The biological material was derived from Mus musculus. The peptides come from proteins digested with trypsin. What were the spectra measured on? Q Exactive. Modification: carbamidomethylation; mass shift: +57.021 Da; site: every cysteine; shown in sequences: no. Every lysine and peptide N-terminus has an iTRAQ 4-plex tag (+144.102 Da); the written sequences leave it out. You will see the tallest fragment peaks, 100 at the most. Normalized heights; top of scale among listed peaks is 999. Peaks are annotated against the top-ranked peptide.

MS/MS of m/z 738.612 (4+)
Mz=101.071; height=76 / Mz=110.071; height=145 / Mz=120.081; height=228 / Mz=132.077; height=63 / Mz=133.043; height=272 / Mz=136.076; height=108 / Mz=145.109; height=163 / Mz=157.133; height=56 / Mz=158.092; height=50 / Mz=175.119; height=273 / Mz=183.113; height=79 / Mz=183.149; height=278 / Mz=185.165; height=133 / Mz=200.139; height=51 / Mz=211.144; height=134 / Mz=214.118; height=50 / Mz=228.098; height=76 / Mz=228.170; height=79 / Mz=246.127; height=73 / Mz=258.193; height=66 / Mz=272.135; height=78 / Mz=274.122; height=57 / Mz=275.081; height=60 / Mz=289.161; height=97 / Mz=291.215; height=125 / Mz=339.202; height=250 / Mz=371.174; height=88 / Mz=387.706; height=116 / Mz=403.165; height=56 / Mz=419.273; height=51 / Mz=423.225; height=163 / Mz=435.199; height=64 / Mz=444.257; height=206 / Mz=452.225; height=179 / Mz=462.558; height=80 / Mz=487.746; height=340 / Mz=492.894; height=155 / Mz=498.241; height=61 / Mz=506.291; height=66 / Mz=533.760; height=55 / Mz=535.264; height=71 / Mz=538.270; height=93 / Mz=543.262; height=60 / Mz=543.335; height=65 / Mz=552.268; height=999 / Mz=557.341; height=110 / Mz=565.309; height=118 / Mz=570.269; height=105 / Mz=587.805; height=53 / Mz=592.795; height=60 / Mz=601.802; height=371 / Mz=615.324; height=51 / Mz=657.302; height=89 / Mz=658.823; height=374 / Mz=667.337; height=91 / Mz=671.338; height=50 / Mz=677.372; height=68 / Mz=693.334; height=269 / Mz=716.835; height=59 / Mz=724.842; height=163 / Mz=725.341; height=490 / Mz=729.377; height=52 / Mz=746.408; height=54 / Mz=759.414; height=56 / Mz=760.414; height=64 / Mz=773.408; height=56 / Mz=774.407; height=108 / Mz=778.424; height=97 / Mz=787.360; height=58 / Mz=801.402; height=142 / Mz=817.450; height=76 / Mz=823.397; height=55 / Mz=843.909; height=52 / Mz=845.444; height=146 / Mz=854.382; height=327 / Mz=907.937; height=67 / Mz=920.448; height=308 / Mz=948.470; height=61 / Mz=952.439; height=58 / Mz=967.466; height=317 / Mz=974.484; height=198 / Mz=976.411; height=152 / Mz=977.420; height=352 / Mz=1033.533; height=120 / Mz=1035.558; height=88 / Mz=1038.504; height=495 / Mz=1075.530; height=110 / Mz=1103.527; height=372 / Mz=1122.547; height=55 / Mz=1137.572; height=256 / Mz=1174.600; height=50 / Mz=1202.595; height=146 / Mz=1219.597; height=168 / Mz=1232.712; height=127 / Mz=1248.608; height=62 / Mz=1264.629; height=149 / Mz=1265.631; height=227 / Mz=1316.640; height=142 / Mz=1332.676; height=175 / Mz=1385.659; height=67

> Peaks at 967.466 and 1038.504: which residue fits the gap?
The match is alanine (A): gap 71.038, residue mass 71.037.

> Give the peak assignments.
- 552.27: b8++
- 1038.50: y8+
- 725.34: y5+
- 658.82: b10++
- 1103.53: b8+
- 601.80: b9++
- 487.75: b7++
- 854.38: y6+
- 967.47: y7+
- 183.15: internal-PL-CO
- 175.12: y1+
- 133.04: C(cam) immonium
- 1137.57: y9+
- 339.20: internal-PLQ
- 1265.63: y10+
- 974.48: b7+
- 452.23: y3+
- 145.11: cleaved tag
- 423.23: b6++
- 845.44: b6+
- 1202.60: b9+
- 1316.64: b10+
- 211.14: internal-PL
- 565.31: y4+
- 387.71: b5++
- 1075.53: a8+
- 136.08: Y immonium
- 774.41: b5+
- 289.16: y2+
- 371.17: internal-CPL
- 272.14: y2-NH3+
- 101.07: Q immonium
- 817.45: a6+
- 246.13: internal-CL-CO
- 907.94: b14++
- 543.34: b3+
- 435.20: y3-NH3+
- 1248.61: y10-NH3+
- 948.47: b15-H2O++
- 275.08: internal-NC
- 543.26: b8-H2O++
- 592.80: b9-H2O++
- 787.36: b12++
- 274.12: internal-CL
- 403.17: internal-LEC
- 746.41: a5+
- 729.38: y12-H2O++
- 843.91: b13++
- 214.12: internal-VN
- 158.09: y1-NH3+
- 1174.60: a9+

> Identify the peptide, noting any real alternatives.
* RLECAAEEVNCPLQVALECLYNR [99%]

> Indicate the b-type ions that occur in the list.
b3, b5, b6, b7, b8, b9, b10, b12, b13 and b14.

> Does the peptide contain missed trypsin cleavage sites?
The number of missed sites is 1: after R1.